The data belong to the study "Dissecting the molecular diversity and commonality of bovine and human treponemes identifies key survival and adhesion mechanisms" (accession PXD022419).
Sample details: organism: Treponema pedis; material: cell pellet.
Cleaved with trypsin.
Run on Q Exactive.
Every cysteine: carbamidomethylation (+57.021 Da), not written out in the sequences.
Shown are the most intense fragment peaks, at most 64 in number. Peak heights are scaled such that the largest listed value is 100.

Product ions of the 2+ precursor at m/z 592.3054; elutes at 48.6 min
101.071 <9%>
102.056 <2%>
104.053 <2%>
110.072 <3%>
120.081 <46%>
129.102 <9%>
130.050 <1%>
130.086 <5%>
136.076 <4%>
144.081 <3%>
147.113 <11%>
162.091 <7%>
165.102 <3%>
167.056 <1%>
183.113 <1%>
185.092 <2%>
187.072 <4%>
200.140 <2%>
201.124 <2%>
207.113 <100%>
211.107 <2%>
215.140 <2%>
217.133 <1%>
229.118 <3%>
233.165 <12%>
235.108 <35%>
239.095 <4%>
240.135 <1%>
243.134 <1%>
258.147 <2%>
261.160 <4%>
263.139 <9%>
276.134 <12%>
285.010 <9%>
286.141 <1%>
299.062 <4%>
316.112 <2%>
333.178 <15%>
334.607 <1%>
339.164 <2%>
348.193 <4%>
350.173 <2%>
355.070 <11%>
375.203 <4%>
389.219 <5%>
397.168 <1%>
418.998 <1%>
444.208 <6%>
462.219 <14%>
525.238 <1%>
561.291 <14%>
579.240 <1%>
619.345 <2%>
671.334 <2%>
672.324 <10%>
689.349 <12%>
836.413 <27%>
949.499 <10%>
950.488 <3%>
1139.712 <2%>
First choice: SFLFQVEGEK
Estimated probability: 99%
Mods: none | Molecular formula: C55H82N12O17 | Monoisotopic mass: 1182.5921 Da | Precursor error: +3.5 ppm | Explained intensity: 81% | Protein match: Cholinephosphate cytidylyltransferase/choline kinase (TPE_0059, S5ZJ69)
Fragment matches:
101.07: imm(Q)
102.06: imm(E)
120.08: imm(F)
129.10: y1-H2O
130.09: y1-NH3
147.11: y1
187.07: EG internal
201.12: VE-CO internal
207.11: a2
211.11: VE-H2O internal
229.12: VE internal
233.17: FL-CO internal
235.11: b2
258.15: y2-H2O
261.16: FL internal
276.13: FQ internal
286.14: VEG internal
316.11: EGE internal
333.18: y3
348.19: b3
375.20: FQV internal
389.22: LFQ internal
444.21: y4-H2O
462.22: y4
561.29: y5
671.33: y6-H2O
672.32: y6-NH3
689.35: y6
836.41: y7
949.50: y8